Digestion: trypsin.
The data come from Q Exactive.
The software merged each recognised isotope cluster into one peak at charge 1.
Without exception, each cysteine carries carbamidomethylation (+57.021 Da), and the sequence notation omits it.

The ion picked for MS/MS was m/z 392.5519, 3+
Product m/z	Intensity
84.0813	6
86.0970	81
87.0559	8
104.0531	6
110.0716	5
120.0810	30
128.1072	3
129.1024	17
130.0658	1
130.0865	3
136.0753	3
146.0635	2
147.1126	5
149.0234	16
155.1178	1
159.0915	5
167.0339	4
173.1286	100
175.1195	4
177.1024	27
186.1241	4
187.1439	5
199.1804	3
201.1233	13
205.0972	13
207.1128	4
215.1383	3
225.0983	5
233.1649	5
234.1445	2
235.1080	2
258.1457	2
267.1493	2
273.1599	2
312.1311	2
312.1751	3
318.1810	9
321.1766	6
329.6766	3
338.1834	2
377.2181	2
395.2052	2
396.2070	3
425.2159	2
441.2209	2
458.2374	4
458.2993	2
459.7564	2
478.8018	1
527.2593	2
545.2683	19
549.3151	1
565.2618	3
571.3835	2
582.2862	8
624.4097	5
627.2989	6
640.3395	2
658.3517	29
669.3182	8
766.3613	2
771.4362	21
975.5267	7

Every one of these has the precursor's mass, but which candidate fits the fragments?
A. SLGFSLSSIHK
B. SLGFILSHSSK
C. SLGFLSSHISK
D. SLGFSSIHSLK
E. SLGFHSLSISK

B: SLGFILSHSSK. Matched b and y ions stand at 6 for A, 12 for B, 9 for C, 6 for D and 7 for E.

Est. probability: 99%
Interpreted peaks: 84.0813 (K-NH3 immonium), 86.0970 (L/I immonium), 110.0716 (H immonium), 120.0810 (F immonium), 129.1024 (y1-H2O), 130.0865 (y1-NH3), 147.1126 (y1), 173.1286 (a2), 177.1024 (int GF-CO), 201.1233 (b2), 205.0972 (int GF), 225.0983 (int SH), 234.1445 (y2), 258.1457 (b3), 312.1311 (int SHS), 318.1810 (int LGF), 321.1766 (y3), 329.6766 (y6^2), 338.1834 (int LSH), 377.2181 (y7-H2O^2), 425.2159 (int LSHS), 458.2374 (y4), 459.7564 (y8^2), 527.2593 (y5-H2O), 545.2683 (y5), 640.3395 (y6-H2O), 658.3517 (y6), 771.4362 (y7), 975.5267 (y9)